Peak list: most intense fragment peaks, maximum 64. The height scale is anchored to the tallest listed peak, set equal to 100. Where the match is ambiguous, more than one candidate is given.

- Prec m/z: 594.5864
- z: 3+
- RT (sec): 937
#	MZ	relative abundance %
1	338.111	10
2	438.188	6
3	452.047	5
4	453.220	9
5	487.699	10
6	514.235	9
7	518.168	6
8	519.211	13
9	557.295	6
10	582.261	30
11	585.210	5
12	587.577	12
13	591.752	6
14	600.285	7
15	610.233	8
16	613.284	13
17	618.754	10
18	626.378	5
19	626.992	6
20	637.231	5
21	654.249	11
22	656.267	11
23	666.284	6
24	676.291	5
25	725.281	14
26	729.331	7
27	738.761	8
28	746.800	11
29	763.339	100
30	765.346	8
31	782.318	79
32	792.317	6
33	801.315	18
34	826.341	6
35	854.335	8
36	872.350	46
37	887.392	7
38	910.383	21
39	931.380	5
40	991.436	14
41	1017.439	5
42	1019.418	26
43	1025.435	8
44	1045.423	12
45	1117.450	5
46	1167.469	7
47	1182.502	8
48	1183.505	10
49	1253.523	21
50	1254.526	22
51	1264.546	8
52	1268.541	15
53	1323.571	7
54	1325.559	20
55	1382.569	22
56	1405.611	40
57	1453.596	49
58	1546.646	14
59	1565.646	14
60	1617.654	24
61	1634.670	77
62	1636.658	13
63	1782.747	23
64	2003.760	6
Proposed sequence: FAASHNEDFPFHAEY [0.99]
Formula: C83H104N20O25 | Calculated mass: 1780.7481 Da | Mass error: -6.0 ppm | Share of listed intensity explained: 53% | Bonds covered: 9 of 14 | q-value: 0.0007 | Observed mass: 1780.737 Da
Fragment ions: y6 763.339 | y13^2+ 782.318 | y14 1634.670 | b13-H2O 1453.596 | b8 872.350 | int. PFHAE 582.261 | b9 1019.418 | y14-NH3 1617.654 | b12-H2O 1382.569 | y10 1268.541 | y13-NH3 1546.646 | y4 519.211 | y12^2+ 746.800 | int. PFHA 453.220 | b5 514.235 | y8 1025.435 | b8-H2O 854.335 | y5 666.284 | b14-NH3^2+ 792.317

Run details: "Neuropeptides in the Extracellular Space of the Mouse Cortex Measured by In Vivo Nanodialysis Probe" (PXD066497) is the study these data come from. The sample derives from Mus musculus. Digestion enzyme: none used. MS/MS acquired on timsTOF Pro.